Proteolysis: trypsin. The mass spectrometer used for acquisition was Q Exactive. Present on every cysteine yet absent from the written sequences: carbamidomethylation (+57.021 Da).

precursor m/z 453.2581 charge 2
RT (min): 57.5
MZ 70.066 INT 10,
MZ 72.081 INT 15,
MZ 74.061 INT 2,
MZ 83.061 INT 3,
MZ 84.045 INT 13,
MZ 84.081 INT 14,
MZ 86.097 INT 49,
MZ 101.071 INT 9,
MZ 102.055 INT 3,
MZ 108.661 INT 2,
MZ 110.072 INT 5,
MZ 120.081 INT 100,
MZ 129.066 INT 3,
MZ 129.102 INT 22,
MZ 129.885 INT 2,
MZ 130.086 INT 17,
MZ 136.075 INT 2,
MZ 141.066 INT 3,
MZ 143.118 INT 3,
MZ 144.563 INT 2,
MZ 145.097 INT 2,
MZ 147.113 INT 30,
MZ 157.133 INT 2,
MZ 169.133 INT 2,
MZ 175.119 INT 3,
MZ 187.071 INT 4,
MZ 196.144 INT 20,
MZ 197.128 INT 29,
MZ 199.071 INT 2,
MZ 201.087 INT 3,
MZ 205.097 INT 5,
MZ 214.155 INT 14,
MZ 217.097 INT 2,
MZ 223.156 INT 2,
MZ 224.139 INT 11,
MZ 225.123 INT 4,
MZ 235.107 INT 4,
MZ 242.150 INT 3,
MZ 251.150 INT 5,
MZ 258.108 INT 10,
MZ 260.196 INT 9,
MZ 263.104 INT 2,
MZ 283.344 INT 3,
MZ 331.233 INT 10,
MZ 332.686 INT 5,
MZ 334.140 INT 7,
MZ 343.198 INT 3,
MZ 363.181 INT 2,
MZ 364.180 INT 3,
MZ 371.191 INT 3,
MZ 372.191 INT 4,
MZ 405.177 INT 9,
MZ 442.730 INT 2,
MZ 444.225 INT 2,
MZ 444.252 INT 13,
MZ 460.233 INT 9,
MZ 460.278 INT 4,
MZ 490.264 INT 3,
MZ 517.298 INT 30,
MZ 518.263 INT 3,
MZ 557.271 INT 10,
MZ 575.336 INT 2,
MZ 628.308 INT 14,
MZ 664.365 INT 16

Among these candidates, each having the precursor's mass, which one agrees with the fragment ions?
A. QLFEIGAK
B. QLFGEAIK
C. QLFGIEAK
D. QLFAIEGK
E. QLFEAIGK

Final answer: B, QLFGEAIK. Matched ions (b and y): 6 for A, 8 for B, 6 for C, 5 for D and 6 for E.

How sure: 99%
Ions assigned:
imm E-H2O: 84.045
imm K-NH3: 84.081
imm L/I: 86.097
a1: 101.071
imm E: 102.055
imm F: 120.081
y1-H2O: 129.102
y1-NH3: 130.086
y1: 147.113
int. GE: 187.071
int. EA: 201.087
int. FG: 205.097
a2: 214.155
b2-H2O: 224.139
b2-NH3: 225.123
b2: 242.150
int. GEA: 258.108
y2: 260.196
y3: 331.233
y6²⁺: 332.686
int. FGE: 334.140
int. GEAI: 371.191
b3-NH3: 372.191
int. FGEA: 405.177
prec-H2O²⁺: 444.252
y4: 460.278
y5: 517.298
b5-H2O: 557.271
b6-H2O: 628.308
y6: 664.365